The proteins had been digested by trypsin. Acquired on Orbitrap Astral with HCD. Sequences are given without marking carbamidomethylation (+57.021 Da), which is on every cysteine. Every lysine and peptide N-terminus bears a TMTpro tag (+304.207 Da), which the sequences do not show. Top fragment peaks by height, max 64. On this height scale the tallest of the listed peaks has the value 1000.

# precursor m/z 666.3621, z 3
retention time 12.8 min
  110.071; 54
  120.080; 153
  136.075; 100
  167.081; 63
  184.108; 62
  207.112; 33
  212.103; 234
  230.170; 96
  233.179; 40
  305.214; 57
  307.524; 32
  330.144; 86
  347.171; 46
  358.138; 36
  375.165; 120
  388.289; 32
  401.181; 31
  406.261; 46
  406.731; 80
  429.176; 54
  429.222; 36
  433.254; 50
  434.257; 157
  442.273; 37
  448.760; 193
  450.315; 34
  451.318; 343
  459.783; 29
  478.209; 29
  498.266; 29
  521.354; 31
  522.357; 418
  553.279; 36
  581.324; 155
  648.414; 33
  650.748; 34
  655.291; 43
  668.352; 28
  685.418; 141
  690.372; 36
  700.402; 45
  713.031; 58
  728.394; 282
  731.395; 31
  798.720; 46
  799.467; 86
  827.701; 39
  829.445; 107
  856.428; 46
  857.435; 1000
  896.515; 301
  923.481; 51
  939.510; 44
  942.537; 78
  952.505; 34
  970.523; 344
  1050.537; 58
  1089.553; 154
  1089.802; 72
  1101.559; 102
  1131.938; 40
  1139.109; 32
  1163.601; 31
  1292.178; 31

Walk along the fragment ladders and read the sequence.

The neutral mass calculated from the precursor m/z 666.3621 and charge 3+ is 1996.064 Da.

y series, read from the C-terminus, beginning at water plus a proton (19.018):
y1 451.318: +432.300 = K(+304.21)
y2 522.357: +71.039 = A
y3 685.418: +163.061 = Y
y4 799.467: +114.049 = N
y5 896.515: +97.048 = P
From the last y ion up to MH+: 1100.56 = residues not identified by this step

The b-ion series, read from the N-terminus, with a start of 1.007 (one proton):
b1 434.257: +433.250 = E with the terminal +304.21
b2 581.324: +147.067 = F
b3 728.394: +147.070 = F
b4 857.435: +129.041 = E
b5 970.523: +113.088 = L/I
b6 1101.559: +131.036 = M

Sequence matched: EFFEIMPNYAK (theoretical mass 1996.063 Da). The steps do not tell L from I, so the letters chosen there are not shown by the ladders.

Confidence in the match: high
Marked peaks:
m/z 857.435: b4
m/z 522.357: y2
m/z 970.523: b5
m/z 451.318: y1
m/z 896.515: y5
m/z 728.394: b3
m/z 212.103: PN internal
m/z 448.760: y5(2+)
m/z 434.257: b1
m/z 581.324: b2
m/z 120.080: F immonium
m/z 685.418: y3
m/z 375.165: PNY internal
m/z 829.445: a4
m/z 1101.559: b6
m/z 136.075: Y immonium
m/z 799.467: y4
m/z 184.108: PN-CO internal
m/z 305.214: tag ion
m/z 406.261: a1
m/z 700.402: a3
m/z 952.505: b5-H2O